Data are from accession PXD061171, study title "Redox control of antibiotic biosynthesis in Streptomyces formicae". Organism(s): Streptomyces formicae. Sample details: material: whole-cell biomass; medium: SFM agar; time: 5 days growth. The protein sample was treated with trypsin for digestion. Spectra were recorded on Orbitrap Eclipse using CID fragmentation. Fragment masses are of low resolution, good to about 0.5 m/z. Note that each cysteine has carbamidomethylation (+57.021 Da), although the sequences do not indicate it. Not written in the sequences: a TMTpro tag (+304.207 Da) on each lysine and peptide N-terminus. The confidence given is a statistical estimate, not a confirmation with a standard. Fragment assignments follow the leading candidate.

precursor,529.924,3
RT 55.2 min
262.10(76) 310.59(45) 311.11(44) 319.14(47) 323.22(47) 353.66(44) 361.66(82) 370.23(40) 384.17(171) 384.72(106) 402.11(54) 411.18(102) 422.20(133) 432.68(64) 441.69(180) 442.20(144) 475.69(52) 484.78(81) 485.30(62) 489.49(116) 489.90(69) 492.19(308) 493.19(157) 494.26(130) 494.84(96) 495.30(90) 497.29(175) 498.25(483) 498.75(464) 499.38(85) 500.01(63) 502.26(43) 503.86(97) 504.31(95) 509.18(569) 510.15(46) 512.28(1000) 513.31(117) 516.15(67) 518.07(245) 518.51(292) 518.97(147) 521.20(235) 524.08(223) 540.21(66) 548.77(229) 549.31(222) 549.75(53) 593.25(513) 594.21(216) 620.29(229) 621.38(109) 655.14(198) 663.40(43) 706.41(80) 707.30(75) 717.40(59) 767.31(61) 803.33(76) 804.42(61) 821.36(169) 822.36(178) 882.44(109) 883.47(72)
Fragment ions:
593.25  y5
498.25  b7(2+)
492.19  y4
548.77  b8(2+)
620.29  b4
524.08  parent-H2O(3+)
594.21  y5 iso1
441.69  b6(2+)
821.36  y7
489.49  b7-H2O(2+)
882.44  b6
621.38  b4 iso1
411.18  y7(2+)
484.78  y8(2+)
706.41  y6
262.10  y2
883.47  b6 iso1
767.31  b5
353.66  y6(2+)
ID: GSNGFDLTDDSR
ID confidence: firm, 99%
Mods: only the fixed ones | Formula: C59[13C]7H103N17[15N]2O26 | Cleavages seen: 6 of 11 | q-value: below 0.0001 | Organism: Streptomyces formicae | Precursor neutral mass: 1586.750 Da | Order not fixed by the main ion series: G1-G4, S11-R12